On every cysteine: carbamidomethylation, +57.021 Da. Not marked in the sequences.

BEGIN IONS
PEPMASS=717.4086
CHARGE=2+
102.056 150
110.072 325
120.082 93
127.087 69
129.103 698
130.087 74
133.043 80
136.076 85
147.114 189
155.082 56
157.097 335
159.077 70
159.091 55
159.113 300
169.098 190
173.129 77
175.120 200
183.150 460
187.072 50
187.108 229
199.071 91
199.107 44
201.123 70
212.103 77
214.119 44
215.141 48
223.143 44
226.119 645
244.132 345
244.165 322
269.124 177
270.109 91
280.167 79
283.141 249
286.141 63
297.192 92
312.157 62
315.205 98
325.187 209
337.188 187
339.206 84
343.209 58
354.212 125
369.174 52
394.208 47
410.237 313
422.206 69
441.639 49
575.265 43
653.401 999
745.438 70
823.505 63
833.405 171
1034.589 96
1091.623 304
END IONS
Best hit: GVSVGPNGIPVAAAPK (prob. 0.99)
Modified residues: none | Formula: C64H108N18O19 | Monoisotopic mass: 1432.8038 Da | Bond coverage: 9 of 15 | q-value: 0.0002 | Organism: Sordaria macrospora | Precursor neutral mass: 1432.803 Da
Fragment annotation:
ion	m/z
y1	147.114
y2	244.165
y3	315.205
y7	653.401
y9	823.505
y11	1034.589
y12	1091.623
b2	157.097
b3	244.132
y1-NH3	130.087
y3-H2O	297.192
b3-H2O	226.119
b4-H2O	325.187
a2	129.103
int(GP-CO)	127.087
int(GP)	155.082
int(VS-CO)	159.113
int(AP)	169.098
int(VS)	187.108
int(PN)	212.103
int(AAA)	214.119
int(GPN)	269.124
int(PVAA)	339.206
int(PVAAA)	410.237

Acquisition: Sample source (organism): Sordaria macrospora. Conditions of this sample: material: mycelium, biotin affinity-enriched proteins; medium: Biomalt maize medium. Peptides were produced with trypsin as the protease. Analysis was carried out on Q Exactive HF. Fragments with a clear isotope pattern were recalculated as singly charged ions.